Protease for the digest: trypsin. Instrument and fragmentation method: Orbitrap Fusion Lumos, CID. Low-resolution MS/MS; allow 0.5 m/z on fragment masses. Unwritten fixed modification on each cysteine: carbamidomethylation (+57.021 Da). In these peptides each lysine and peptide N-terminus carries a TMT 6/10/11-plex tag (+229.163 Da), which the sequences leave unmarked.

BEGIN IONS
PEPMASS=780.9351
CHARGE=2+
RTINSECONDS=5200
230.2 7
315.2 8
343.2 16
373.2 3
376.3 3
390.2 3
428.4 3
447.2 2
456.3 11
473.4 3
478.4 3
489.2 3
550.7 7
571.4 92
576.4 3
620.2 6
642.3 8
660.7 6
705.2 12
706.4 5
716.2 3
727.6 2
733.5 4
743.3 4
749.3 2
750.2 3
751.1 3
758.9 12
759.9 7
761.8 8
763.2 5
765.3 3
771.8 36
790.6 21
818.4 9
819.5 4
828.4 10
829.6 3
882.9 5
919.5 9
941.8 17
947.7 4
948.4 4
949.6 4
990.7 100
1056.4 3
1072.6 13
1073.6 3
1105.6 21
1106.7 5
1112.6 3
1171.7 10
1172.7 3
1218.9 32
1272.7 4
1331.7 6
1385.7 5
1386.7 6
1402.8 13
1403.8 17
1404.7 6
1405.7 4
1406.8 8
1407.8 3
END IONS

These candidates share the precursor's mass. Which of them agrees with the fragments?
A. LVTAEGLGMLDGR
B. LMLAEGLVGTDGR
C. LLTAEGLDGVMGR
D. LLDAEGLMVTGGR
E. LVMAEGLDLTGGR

The answer is D, LLDAEGLMVTGGR. The matched b and y ions number 7 for A, 4 for B, 5 for C, 20 for D and 6 for E.

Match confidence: very strong, 99%
Fragment matches: 990.7 (y10), 571.4 (b3), 771.8 (precursor-H2O²⁺), 1218.9 (y12), 790.6 (y8), 1105.6 (y11), 941.8 (b7), 343.2 (b1), 1072.6 (b8), 456.3 (b2), 1171.7 (b9), 828.4 (b6), 919.5 (y9), 642.3 (b4), 315.2 (a1), 1386.7 (b12), 1106.7 (y11+i), 1272.7 (b10), 733.5 (y7), 1172.7 (b9+i), 489.2 (y5), 390.2 (y4), 373.2 (y4-NH3), 428.4 (a2), 829.6 (b6+i), 1073.6 (b8+i)